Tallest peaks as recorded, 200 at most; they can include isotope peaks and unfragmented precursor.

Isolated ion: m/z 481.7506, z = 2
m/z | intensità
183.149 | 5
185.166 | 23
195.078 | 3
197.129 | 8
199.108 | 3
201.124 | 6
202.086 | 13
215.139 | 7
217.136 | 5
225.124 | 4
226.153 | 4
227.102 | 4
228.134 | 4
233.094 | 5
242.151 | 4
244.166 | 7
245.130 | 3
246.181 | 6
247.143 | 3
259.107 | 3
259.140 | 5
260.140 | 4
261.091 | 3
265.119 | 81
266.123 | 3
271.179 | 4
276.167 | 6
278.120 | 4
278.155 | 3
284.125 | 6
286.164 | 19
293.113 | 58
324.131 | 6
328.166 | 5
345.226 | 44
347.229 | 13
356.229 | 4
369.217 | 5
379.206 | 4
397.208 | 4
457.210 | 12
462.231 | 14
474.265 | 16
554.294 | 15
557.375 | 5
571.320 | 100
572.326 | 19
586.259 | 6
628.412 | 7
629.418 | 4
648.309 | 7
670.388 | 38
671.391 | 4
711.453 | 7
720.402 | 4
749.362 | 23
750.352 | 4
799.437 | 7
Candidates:
1. YEVPEGLR (near certain, 99%)
Modified residues: none
Formula: C43H67N11O14
Calculated mass: 961.4869 Da
Intensity explained: 63%
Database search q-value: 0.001
Termini: one end was not made by the enzyme
Order taken from the database: G6-R8
Assignments: internal-VP = 197.129, internal-PE-CO = 199.108, internal-PE = 227.102, a2 = 265.119, a2 iso1 = 266.123, y2-NH3 = 271.179, internal-PEG = 284.125, y5++ = 286.164, b2 = 293.113, y3 = 345.226, internal-PEGL = 397.208, y4 = 474.265, y5-NH3 = 554.294, y5 = 571.320, y5 iso1 = 572.326, y6 = 670.388, y6 iso1 = 671.391, y7 = 799.437

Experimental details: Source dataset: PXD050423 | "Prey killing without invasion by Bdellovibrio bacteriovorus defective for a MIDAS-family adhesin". Recorded for this sample: organism: Escherichia coli prey with Bdellovibrio bacteriovorus predator; strain: B. bacteriovorus HD100 Δbd0875 on E. coli S17-1; material: empty bdelloplasts enriched by Percoll gradient; genotype: predator deletion of bd0875 (MIDAS adhesin). Protease: trypsin. MS2 spectra: HCD, acquired on Q Exactive.